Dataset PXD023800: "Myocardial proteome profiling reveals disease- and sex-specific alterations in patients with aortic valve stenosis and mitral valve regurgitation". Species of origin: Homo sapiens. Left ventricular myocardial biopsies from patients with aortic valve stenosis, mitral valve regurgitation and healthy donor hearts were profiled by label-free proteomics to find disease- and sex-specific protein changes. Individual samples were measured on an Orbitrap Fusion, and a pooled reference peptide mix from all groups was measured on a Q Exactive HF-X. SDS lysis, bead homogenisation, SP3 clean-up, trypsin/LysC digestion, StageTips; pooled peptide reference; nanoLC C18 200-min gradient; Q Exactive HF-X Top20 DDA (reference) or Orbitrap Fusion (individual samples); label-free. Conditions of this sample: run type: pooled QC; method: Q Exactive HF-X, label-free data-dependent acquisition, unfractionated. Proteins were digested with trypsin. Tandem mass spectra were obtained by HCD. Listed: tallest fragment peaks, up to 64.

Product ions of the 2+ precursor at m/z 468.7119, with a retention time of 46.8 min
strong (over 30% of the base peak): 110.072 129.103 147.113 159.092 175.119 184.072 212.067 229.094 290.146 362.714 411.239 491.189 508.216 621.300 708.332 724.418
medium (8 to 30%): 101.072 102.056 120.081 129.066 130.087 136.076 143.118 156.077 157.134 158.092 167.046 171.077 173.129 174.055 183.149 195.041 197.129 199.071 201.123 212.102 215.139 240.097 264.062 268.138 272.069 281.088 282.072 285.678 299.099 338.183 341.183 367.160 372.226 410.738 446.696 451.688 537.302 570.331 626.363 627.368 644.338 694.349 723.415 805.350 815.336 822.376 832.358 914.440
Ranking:
1. NNSLW(+31.99)DR (0.90)
Modifications: dioxidation on W5; Formula: C38H57N13O15; Mass error: -0.5 ppm; Intensity explained: 34%; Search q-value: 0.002; Protein: Long-chain-fatty-acid--CoA ligase 1 (ACSL1, P33121); Location: 408-414; Protein's organism: Homo sapiens; Observed mass: 935.409 Da; Order not fixed by the main ion series: none
Ions assigned: 708.332 (y5), 508.216 (y3), 175.119 (y1), 621.300 (y4), 159.092 (immonium W), 212.067 (b2-NH3), 229.094 (b2), 491.189 (y3-NH3), 290.146 (y2), 805.350 (y6-NH3), 822.376 (y6), 299.099 (b3-NH3), 158.092 (y1-NH3)